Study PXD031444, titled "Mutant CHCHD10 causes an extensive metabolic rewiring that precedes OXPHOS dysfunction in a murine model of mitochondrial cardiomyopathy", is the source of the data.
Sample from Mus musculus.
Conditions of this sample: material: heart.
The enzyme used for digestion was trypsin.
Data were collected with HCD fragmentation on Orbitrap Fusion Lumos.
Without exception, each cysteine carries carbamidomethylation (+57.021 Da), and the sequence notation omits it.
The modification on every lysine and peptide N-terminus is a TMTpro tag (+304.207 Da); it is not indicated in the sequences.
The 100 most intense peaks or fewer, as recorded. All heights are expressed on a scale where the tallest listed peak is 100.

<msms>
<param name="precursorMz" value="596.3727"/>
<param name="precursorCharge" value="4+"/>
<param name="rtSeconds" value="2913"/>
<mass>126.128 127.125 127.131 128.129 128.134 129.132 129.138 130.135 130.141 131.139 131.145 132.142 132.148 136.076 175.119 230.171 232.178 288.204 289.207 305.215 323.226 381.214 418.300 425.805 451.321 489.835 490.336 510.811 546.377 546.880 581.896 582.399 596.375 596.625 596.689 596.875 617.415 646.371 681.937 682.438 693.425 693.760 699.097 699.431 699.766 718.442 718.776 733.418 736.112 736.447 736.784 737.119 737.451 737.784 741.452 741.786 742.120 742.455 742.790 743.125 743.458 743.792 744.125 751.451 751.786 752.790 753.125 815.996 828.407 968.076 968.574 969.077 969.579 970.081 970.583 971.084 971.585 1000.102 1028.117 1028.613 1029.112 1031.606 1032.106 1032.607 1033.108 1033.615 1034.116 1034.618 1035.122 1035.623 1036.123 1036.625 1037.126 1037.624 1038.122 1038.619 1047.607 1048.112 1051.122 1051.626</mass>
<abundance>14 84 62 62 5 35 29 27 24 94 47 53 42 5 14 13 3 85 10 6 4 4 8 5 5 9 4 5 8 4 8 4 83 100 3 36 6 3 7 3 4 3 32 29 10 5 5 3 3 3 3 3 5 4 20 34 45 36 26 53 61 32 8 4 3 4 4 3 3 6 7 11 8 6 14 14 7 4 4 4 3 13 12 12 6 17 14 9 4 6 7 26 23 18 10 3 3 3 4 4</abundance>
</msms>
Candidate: LKQLAAEQGKDIR
Confidence in the match: almost certain
Formula: C87[13C]21H187N23[15N]6O29
Calculated monoisotopic mass: 2381.4576 Da
Matched intensity: 61%
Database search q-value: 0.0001
From protein: Electron transfer flavoprotein-ubiquinone oxidoreductase, mitochondrial (Etfdh, Q921G7)
Residues: 86-98
Species: Mus musculus
Neutral mass: 2381.462 Da
Peak annotations: 175.119 y(1) +R; 288.204 y(2) +I; 510.811 y(6)(2+); 646.371 y(9)(2+) +AAE; 418.300 b(1) +L; 425.805 b(2)(2+) +K; 489.835 b(3)(2+) +Q; 546.377 b(4)(2+) +L; 581.896 b(5)(2+) +A; 617.415 b(6)(2+) +A; 681.937 b(7)(2+) +E; 699.097 b(11)(3+); 737.451 b(8)-17(2+); 596.375 p(4+); 718.442 internal GKDI; 733.418 internal QGKD; 305.215 intact tag; 126.128 reporter ion; 127.125 reporter ion; 127.131 reporter ion; 128.129 reporter ion; 128.134 reporter ion; 129.132 reporter ion; 129.138 reporter ion; 130.135 reporter ion; 130.141 reporter ion; 131.139 reporter ion; 131.145 reporter ion; 132.142 reporter ion; 132.148 reporter ion; 289.207 y(2) isotope; 490.336 b(3)(2+) isotope; 546.880 b(4)(2+) isotope; 582.399 b(5)(2+) isotope; 596.625 p(4+) isotope; 596.875 p(4+) 2nd isotope; 682.438 b(7)(2+) isotope; 699.431 b(11)(3+) isotope; 699.766 b(11)(3+) 2nd isotope